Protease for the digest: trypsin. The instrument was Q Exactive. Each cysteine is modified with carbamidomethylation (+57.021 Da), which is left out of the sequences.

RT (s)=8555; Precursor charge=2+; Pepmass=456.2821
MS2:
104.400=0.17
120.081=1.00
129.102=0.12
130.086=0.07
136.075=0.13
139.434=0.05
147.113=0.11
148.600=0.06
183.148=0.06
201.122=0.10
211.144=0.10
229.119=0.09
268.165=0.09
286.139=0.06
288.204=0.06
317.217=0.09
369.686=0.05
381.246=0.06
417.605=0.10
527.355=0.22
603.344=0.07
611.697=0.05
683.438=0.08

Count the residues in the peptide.
Length: 9 residues.

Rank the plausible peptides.
LDGVPLGLK (prob. 0.99)

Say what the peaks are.
y1-18 = 129.102 | y1-17 = 130.086 | y1 = 147.113 | a2 = 201.122 | b2 = 229.119 | PLG internal = 268.165 | b3 = 286.139 | y3 = 317.217 | PLGL internal = 381.246 | y5 = 527.355 | y7 = 683.438

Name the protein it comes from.
Amidase (L490_1285, A0ABR4R9A5), residues 84 to 92.

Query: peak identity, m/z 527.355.
m/z 527.355 is assigned as y5, that is, the last 5 residues (PLGLK), charge 1+.

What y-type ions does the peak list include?
y1, y3, y5 and y7.